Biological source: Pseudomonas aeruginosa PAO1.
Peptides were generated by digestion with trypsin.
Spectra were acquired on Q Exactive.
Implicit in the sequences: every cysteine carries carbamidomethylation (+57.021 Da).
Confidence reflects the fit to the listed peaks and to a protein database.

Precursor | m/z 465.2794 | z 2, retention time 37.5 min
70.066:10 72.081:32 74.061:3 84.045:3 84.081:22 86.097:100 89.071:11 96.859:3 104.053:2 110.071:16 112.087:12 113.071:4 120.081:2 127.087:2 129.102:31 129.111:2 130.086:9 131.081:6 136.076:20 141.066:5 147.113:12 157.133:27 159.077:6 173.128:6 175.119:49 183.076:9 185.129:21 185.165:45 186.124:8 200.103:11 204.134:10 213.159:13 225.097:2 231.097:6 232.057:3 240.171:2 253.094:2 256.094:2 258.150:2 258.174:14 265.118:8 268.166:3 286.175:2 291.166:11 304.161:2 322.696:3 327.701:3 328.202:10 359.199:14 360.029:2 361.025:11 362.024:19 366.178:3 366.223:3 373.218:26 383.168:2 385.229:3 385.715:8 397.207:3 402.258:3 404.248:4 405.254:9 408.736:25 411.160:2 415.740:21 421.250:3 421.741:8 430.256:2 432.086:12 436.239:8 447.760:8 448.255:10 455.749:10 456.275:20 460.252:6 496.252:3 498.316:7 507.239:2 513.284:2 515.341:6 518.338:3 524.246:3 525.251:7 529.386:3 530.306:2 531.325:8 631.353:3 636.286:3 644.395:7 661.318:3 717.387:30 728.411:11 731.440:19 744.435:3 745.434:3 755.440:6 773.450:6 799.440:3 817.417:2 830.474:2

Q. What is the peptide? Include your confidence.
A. LATEIARR
ID confidence: secure

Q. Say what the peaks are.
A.
ion	m/z
y1	175.12
y3	402.26
y4	515.34
y4 2+	258.17
y5 2+	322.70
y6	745.43
y6 2+	373.22
y7 2+	408.74
b2	185.13
b3	286.18
b7	755.44
y3-NH3	385.23
y4-NH3	498.32
y6-NH3	728.41
y7-NH3	799.44
b3-H2O	268.17
b4-H2O	397.21
a2	157.13
precursor-H2O 2+	456.28
imm(T)	74.06
imm(E-H2O)	84.05
imm(L/I)	86.10
imm(R-NH3)	112.09
Another precursor seems to contribute: GTDHLLSGK (2+, m/z 464.25): y1 147.11, b2 159.08, y2 204.13, y3 291.17, y4 404.25, b4 411.16, b5 524.25